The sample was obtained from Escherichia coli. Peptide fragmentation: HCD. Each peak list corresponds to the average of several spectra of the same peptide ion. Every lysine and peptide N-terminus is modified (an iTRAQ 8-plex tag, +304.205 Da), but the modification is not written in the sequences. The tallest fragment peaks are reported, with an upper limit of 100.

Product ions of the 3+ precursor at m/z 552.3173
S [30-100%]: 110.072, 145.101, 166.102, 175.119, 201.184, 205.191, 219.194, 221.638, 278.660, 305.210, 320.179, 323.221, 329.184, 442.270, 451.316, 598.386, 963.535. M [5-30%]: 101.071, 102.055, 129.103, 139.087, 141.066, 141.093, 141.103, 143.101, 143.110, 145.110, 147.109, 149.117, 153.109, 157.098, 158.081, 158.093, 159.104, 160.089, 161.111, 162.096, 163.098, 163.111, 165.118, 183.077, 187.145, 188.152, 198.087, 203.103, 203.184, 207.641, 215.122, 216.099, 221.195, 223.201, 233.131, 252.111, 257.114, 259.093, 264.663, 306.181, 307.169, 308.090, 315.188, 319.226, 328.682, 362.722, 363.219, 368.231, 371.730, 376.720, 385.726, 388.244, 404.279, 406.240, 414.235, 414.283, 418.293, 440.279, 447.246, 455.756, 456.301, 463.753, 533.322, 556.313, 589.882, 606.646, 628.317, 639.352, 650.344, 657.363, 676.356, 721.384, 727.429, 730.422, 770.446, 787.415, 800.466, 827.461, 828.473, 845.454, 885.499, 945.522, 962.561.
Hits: {"HNTLGTEFK": "99%"}
Modifications: only the fixed ones; Elemental formula: C60[13C]14H119N19[15N]2O21; Calculated monoisotopic mass: 1653.9300 Da; Protein: UTP--glucose-1-phosphate uridylyltransferase (galU, P0AEP3)
Assignments: 451.316 [y1], 598.386 [y2], 727.429 [y3], 828.473 [y4], 885.499 [y5], 442.270 [b1], 221.638 [b1(2+)], 556.313 [b2], 278.660 [b2(2+)], 657.363 [b3], 329.184 [b3(2+)], 770.446 [b4], 385.726 [b4(2+)], 827.461 [b5], 414.235 [b5(2+)], 639.352 [b3-18], 320.179 [b3-18(2+)], 376.720 [b4-18(2+)], 455.756 [b6-18(2+)], 102.055 [imm(E)], 110.072 [imm(H)], 305.210 [intact tag]